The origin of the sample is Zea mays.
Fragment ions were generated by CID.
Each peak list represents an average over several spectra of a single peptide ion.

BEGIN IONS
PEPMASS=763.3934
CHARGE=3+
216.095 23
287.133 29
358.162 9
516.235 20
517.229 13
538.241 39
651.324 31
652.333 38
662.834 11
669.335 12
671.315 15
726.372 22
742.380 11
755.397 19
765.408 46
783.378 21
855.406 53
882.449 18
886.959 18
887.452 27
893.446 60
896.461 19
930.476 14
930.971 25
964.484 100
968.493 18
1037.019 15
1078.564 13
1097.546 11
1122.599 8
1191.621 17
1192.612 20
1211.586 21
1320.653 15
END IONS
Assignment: SQAAASPLEIENLAEIIEDFK (very high, 99%)
Chemical formula: C101H162N24O36 | Calculated monoisotopic mass: 2287.1584 Da | Order taken from the database: S1-Q2, P7-L8, E15-I16, E18-K21
What each peak is:
216.095: b(2)
287.133: b(3)
358.162: b(4)
516.235: b(6)
538.241: y(4)
651.324: y(5)
652.333: y(11)-NH3 2+
726.372: b(8)
855.406: b(9)
886.959: y(15) 2+
887.452: y(15) 2+ 13C
893.446: y(7)
930.476: y(16) 2+
930.971: y(16) 2+ 13C
964.484: y(8)
968.493: b(10)
1037.019: y(19) 2+
1097.546: b(11)
1191.621: y(10)
1192.612: y(10) 13C
1211.586: b(12)
1320.653: y(11)